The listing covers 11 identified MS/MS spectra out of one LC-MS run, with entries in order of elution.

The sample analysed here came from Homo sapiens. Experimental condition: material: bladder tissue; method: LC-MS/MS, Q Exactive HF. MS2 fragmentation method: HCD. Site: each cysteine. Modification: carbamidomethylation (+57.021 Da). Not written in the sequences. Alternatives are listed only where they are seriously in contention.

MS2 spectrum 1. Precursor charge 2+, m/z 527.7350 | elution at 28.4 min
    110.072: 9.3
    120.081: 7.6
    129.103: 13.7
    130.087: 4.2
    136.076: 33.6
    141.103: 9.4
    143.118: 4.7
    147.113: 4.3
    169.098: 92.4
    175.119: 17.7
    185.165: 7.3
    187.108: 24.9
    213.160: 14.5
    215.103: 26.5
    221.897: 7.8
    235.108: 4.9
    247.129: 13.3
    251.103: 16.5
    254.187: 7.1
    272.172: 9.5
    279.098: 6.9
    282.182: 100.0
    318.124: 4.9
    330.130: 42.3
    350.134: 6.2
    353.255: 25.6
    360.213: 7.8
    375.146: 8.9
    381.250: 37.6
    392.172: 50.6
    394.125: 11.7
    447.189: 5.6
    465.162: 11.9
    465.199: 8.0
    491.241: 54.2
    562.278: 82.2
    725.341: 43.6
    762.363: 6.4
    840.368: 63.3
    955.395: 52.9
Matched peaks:
175.119 y1+
392.172 y3+
491.241 y4+
562.278 y5+
725.341 y6+
840.368 y7+
955.395 y8+
215.103 b2+
330.130 b3+
318.124 y2-NH3+
375.146 y3-NH3+
187.108 a2+
235.108 internal YA
251.103 internal DY-CO
279.098 internal DY
350.134 internal DYA
394.125 internal DDY
465.162 internal DDYA
136.076 imm(Y)
Likeliest peptide: VDDYAVGCR (confidence 99%)

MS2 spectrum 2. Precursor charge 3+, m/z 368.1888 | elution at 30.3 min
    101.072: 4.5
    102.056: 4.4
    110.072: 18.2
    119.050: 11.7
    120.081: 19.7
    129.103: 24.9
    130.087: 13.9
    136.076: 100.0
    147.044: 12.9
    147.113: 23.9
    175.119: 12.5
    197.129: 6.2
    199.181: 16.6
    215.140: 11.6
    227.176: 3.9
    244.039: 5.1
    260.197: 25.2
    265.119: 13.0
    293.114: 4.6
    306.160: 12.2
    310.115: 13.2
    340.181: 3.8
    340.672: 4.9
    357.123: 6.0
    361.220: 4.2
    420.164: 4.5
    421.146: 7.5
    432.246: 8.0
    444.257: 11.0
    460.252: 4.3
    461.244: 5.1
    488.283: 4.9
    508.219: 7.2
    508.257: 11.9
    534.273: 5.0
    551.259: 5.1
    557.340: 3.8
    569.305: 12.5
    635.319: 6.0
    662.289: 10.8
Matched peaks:
147.113 y1+
260.197 y2+
432.246 y4+
569.305 y5+
293.114 b2+
129.103 y1-H2O+
130.087 y1-NH3+
340.181 y6-H2O++
340.672 y6-NH3++
461.244 y8-H2O++
265.119 a2+
310.115 internal HGD
101.072 imm(Q)
102.056 imm(E)
110.072 imm(H)
136.076 imm(Y)
Likeliest peptide: YEIQHGDLK (confidence 99%)

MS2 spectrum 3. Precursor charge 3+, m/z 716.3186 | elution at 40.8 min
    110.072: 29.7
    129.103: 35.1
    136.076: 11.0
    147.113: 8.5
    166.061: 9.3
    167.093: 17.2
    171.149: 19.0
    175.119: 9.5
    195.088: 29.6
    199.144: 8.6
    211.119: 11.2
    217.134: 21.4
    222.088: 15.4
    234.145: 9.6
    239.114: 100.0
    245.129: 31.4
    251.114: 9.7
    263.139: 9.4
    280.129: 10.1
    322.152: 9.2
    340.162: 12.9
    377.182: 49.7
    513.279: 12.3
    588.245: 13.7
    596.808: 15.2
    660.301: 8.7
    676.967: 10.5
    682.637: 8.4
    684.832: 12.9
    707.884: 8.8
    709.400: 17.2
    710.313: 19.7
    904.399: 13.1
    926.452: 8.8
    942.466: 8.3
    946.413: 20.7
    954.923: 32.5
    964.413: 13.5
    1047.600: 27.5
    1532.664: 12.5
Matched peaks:
280.129 y2+
377.182 y3+
964.413 y8+
904.399 y15++
954.923 y16++
682.637 y17+++
239.114 b2+
340.162 b3+
926.452 b8+
946.413 y8-H2O+
322.152 b3-H2O+
211.119 a2+
710.313 parent-H2O+++
217.134 internal PF-CO
245.129 internal PF
588.245 internal PDCSK
110.072 imm(H)
Likeliest peptide: THTGERPFPCPDCSKPFN (confidence 90%)

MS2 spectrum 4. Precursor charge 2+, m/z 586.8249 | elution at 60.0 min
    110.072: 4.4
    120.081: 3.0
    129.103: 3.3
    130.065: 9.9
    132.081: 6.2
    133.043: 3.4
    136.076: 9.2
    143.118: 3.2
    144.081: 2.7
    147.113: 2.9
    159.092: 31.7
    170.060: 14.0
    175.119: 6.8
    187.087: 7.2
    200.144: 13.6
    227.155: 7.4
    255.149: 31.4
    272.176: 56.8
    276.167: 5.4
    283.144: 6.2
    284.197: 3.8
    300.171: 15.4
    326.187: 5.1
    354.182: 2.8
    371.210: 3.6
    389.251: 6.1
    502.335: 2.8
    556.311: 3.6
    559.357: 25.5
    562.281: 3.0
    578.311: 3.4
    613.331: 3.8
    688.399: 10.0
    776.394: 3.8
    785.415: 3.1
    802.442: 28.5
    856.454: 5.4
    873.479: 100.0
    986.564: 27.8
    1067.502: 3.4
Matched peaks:
175.119 y1+
276.167 y2+
389.251 y3+
502.335 y4+
559.357 y5+
688.399 y6+
802.442 y7+
873.479 y8+
986.564 y9+
300.171 b2+
371.210 b3+
785.415 y7-NH3+
856.454 y8-NH3+
272.176 a2+
578.311 parent-NH3++
284.197 internal GLI
159.092 imm(W)
Likeliest peptide: WLANEGLITR (confidence 99%)

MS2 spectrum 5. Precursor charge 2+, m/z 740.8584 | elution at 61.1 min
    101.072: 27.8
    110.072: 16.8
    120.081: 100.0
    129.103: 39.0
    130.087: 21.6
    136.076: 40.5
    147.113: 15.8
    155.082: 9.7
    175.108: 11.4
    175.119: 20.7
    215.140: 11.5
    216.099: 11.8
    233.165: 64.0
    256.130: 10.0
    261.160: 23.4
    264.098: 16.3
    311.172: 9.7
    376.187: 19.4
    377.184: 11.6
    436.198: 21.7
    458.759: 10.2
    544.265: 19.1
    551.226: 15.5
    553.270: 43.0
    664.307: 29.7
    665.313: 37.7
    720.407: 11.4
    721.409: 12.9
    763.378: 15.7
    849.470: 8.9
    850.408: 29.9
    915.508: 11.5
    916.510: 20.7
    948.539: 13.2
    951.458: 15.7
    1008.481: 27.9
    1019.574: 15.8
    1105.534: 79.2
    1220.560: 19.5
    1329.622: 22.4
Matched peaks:
175.119 y1+
436.198 y3+
551.226 y4+
664.307 y5+
763.378 y6+
850.408 y7+
951.458 y8+
1008.481 y9+
1105.534 y10+
553.270 y10++
1220.560 y11+
261.160 b2+
376.187 b3+
544.265 y10-H2O++
233.165 a2+
155.082 internal PG
256.130 internal PGT
120.081 imm(F)
Likeliest peptide: FLDPGTSVLDTCR (confidence 99%)

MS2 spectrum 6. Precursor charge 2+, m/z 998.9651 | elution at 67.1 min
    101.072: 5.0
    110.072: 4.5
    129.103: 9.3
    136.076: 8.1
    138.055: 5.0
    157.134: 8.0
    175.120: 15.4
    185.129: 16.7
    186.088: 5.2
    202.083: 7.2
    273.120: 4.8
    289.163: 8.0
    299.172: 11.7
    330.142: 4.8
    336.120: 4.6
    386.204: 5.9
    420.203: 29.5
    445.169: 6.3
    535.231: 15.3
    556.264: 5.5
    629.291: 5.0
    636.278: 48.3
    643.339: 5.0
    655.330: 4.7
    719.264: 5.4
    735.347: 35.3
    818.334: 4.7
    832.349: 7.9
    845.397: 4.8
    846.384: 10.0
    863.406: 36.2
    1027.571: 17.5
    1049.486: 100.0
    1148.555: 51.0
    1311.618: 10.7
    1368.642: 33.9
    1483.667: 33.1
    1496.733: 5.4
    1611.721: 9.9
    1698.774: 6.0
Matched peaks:
175.120 y1+
289.163 y2+
420.203 y3+
535.231 y4+
636.278 y5+
735.347 y6+
863.406 y7+
1049.486 y8+
1148.555 y9+
1311.618 y10+
1368.642 y11+
1483.667 y12+
1611.721 y13+
185.129 b2+
299.172 b3+
386.204 b4+
629.291 b6+
845.397 y7-H2O+
846.384 y7-NH3+
832.349 b8-NH3+
157.134 a2+
186.088 internal AN
202.083 internal NS
273.120 internal ANS
330.142 internal NSQ
336.120 internal DGY
445.169 internal NSQD
101.072 imm(Q)
136.076 imm(Y)
Likeliest peptide: IANSQDGYVWQVTDMNR (confidence 99%)

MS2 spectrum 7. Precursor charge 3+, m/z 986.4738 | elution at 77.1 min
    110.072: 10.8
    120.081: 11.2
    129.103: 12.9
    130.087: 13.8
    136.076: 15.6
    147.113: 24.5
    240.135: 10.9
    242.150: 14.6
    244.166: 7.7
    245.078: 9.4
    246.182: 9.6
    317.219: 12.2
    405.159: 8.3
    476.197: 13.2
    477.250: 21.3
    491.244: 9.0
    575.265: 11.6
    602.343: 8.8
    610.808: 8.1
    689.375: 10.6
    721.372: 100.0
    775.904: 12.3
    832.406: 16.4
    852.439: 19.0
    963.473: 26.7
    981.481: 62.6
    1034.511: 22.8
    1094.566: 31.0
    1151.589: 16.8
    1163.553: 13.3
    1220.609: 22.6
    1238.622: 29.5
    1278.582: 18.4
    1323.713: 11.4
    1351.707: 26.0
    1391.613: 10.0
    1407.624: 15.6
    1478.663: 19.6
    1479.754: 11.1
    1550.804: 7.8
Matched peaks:
147.113 y1+
246.182 y2+
317.219 y3+
477.250 y4+
721.372 y6+
963.473 y8+
1034.511 y9+
1163.553 y10+
1278.582 y11+
1407.624 y12+
1478.663 y13+
602.343 b5+
689.375 b6+
852.439 b7+
981.481 b8+
491.244 b8++
1094.566 b9+
1151.589 b10+
1238.622 b11+
1351.707 b12+
1479.754 b13+
1550.804 b14+
775.904 b14++
129.103 y1-H2O+
130.087 y1-NH3+
832.406 y7-NH3+
1220.609 b11-H2O+
610.808 b11-H2O++
1323.713 a12+
242.150 internal LQ
245.078 internal ED
405.159 internal PFC
476.197 internal PFCA
575.265 internal PFCAV
120.081 imm(F)
136.076 imm(Y)
Likeliest peptide: RIAFNSYELGSLQAEDEANQPFCAVK (confidence 99%)

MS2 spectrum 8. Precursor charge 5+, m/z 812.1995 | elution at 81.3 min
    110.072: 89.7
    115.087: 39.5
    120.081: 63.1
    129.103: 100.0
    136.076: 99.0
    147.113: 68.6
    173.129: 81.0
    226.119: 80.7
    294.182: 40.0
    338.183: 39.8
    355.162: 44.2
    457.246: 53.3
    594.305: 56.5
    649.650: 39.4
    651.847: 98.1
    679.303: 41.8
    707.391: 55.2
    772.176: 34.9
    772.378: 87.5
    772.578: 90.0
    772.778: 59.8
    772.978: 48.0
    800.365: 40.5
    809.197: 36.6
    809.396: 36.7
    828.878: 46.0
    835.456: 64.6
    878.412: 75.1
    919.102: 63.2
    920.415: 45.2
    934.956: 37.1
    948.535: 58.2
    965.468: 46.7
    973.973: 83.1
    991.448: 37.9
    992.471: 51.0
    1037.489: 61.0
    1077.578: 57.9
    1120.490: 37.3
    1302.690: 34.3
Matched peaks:
147.113 y1+
294.182 y2+
457.246 y3+
594.305 y4+
707.391 y5+
835.456 y6+
948.535 y7+
1077.578 y8+
1302.690 y10+
651.847 y10++
973.973 y16++
649.650 y16+++
772.176 y32^5
338.183 b3+
679.303 b11++
800.365 b13++
828.878 b14++
878.412 b15++
934.956 b16++
919.102 b24+++
129.103 y1-H2O+
965.468 y16-NH3++
173.129 a2+
226.119 internal PQ
355.162 internal PQE
110.072 imm(H)
120.081 imm(F)
136.076 imm(Y)
772.378 y32^5 13C
772.578 y32^5 13C2
772.778 y32^5 13C3
Likeliest peptide: TVHDQEHIMEHLEGVINKPEAEMSPQELQLHYFK (confidence 90%)

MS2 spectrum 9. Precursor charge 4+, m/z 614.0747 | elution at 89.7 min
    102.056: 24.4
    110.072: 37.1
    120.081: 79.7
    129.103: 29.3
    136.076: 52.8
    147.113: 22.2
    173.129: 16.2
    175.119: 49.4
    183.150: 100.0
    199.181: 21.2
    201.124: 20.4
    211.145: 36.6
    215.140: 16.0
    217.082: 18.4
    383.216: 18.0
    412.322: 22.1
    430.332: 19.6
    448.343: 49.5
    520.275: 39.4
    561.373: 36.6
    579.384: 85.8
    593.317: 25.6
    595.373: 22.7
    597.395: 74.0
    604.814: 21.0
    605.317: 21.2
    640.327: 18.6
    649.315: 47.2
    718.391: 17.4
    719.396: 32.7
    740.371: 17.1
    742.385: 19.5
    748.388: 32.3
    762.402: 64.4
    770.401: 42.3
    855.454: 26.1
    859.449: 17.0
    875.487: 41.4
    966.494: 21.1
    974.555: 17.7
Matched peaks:
175.119 y1+
383.216 y3+
520.275 y4+
649.315 y5+
762.402 y6+
875.487 y7+
974.555 y8+
859.449 y15++
748.388 y20+++
211.145 b2+
966.494 b9+
604.814 b11++
640.327 b12++
740.371 b14++
718.391 b7-H2O+
183.150 a2+
173.129 internal SL-CO
201.124 internal SL
215.140 internal LT
102.056 imm(E)
110.072 imm(H)
605.317 b11++ 13C
Likeliest peptide: PLTSLSHTELEAAEVILEHAHR (confidence 99%)

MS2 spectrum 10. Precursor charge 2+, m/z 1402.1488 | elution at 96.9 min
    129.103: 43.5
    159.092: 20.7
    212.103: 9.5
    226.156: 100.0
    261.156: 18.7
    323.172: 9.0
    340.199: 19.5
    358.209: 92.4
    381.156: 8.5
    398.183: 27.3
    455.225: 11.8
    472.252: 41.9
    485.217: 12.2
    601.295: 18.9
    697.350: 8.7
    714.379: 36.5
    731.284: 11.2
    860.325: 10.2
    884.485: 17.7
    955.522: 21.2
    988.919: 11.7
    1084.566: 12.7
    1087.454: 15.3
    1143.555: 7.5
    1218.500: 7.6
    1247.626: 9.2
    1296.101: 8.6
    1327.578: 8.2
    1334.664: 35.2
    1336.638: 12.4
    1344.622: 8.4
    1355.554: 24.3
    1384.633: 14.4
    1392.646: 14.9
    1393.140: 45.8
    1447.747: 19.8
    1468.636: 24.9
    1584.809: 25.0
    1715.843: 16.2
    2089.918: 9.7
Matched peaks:
261.156 y2+
358.209 y3+
472.252 y4+
601.295 y5+
714.379 y6+
884.485 y8+
955.522 y9+
1084.566 y10+
1247.626 y11+
1334.664 y12+
1447.747 y13+
1584.809 y14+
1715.843 y15+
1296.101 y22++
1344.622 y23++
212.103 b2+
398.183 b3+
485.217 b4+
731.284 b6+
860.325 b7+
1087.454 b9+
1218.500 b10+
1355.554 b11+
1468.636 b12+
340.199 y3-H2O+
455.225 y4-NH3+
697.350 y6-NH3+
381.156 b3-NH3+
1392.646 parent-H2O++
1393.140 parent-NH3++
226.156 internal PK
159.092 imm(W)
Likeliest peptide: NPWSMDENLMHISYEAGILENPKN at M+1 (confidence 90%)

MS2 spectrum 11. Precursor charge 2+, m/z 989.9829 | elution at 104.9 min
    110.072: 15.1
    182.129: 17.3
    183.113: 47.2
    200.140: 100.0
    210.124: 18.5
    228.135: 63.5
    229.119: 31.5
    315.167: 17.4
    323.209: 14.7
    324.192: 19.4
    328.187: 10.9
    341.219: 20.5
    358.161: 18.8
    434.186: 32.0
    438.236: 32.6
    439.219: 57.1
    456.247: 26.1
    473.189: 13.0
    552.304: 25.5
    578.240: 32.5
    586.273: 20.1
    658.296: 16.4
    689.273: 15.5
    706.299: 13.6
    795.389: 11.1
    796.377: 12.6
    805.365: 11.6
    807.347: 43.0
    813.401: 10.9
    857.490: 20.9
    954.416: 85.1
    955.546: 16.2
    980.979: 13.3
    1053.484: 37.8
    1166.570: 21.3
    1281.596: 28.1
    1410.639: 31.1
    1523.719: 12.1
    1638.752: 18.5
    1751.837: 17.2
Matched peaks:
434.186 y3+
578.240 y5+
706.299 y6+
807.347 y7+
954.416 y8+
1053.484 y9+
1166.570 y10+
1281.596 y11+
1410.639 y12+
1523.719 y13+
1638.752 y14+
1751.837 y15+
228.135 b2+
341.219 b3+
456.247 b4+
813.401 b7+
689.273 y6-NH3+
210.124 b2-H2O+
323.209 b3-H2O+
324.192 b3-NH3+
438.236 b4-H2O+
439.219 b4-NH3+
552.304 b5-NH3+
795.389 b7-H2O+
796.377 b7-NH3+
200.140 a2+
980.979 parent-H2O++
229.119 internal LD
328.187 internal VLD
358.161 internal DLE
473.189 internal DLED
110.072 imm(H)
Likeliest peptide: QVLDLEDLVFTQGSHFM (confidence 99%)